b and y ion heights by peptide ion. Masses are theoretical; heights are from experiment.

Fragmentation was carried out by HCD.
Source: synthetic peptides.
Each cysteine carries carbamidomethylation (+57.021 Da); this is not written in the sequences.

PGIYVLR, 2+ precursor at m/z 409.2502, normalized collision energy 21
155.081; 53.7 "b2",
175.119; 8.7 "y1",
268.166; 37.3 "b3",
288.203; 7.9 "y2",
332.213; 3.5 "y5++",
387.271; 21.6 "y3",
431.229; 7.4 "b4",
530.297; 5.2 "b5",
550.335; 89.0 "y4",
643.381; 2.1 "b6",
663.419; 40.3 "y5",
720.440; 100.0 "y6"

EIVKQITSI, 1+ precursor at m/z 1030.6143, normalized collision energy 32
243.134; 66.5 "b2",
342.202; 23.4 "b3",
470.297; 27.1 "b4",
598.356; 100.0 "b5",
689.419; 35.5 "y6",
711.440; 39.6 "b6",
812.488; 13.6 "b7",
899.520; 10.4 "b8"

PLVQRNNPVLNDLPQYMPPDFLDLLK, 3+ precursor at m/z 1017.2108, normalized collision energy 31
147.113; 10.5 "y1",
211.144; 12.7 "b2",
260.197; 9.4 "y2",
310.213; 8.2 "b3",
411.733; 7.1 "b7++",
460.259; 12.3 "b8++",
509.793; 25.1 "b9++",
529.300; 17.2 "y9++",
566.335; 10.0 "b10++",
680.870; 66.6 "b12++",
737.412; 13.3 "b13++",
748.460; 8.3 "y6",
788.908; 18.6 "y13++",
822.458; 23.1 "b7",
849.968; 6.4 "b15++",
931.500; 7.6 "b16++",
960.540; 11.6 "y8",
1057.593; 100.0 "y9",
1131.663; 6.0 "b10",
1188.633; 21.1 "y10",
1351.697; 13.6 "y11",
1360.733; 36.0 "b12",
1473.817; 42.0 "b13",
1576.808; 30.7 "y13"

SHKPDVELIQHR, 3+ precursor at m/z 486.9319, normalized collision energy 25
156.593; 2.8 "y2++",
175.119; 20.8 "y1",
177.100; 11.3 "b3++",
220.622; 5.3 "y3++",
225.098; 79.6 "b2",
277.164; 15.6 "y4++",
283.140; 7.0 "b5++",
312.178; 23.0 "y2",
332.674; 7.3 "b6++",
333.706; 33.9 "y5++",
353.193; 16.0 "b3",
397.196; 23.5 "b7++",
398.227; 5.2 "y6++",
440.236; 91.5 "y3",
447.761; 21.3 "y7++",
453.738; 67.9 "b8++",
510.280; 14.3 "b9++",
553.320; 78.1 "y4",
553.801; 72.3 "y9++",
565.273; 12.5 "b5",
574.309; 4.6 "b10++",
617.849; 100.0 "y10++",
642.838; 5.4 "b11++",
664.341; 7.0 "b6",
666.405; 48.2 "y5",
793.384; 24.0 "b7",
795.447; 15.4 "y6",
894.516; 3.3 "y7",
906.468; 18.8 "b8",
1009.543; 3.9 "y8"

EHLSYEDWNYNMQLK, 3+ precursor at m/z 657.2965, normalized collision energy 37
147.113; 51.2 "y1",
260.197; 23.4 "y2",
267.109; 100.0 "b2",
380.193; 64.1 "b3",
388.255; 12.1 "y3",
467.225; 17.1 "b4",
519.296; 28.3 "y4",
630.288; 7.5 "b5",
633.339; 31.3 "y5",
759.331; 6.8 "b6",
796.402; 31.5 "y6",
874.358; 20.5 "b7",
910.445; 14.3 "y7"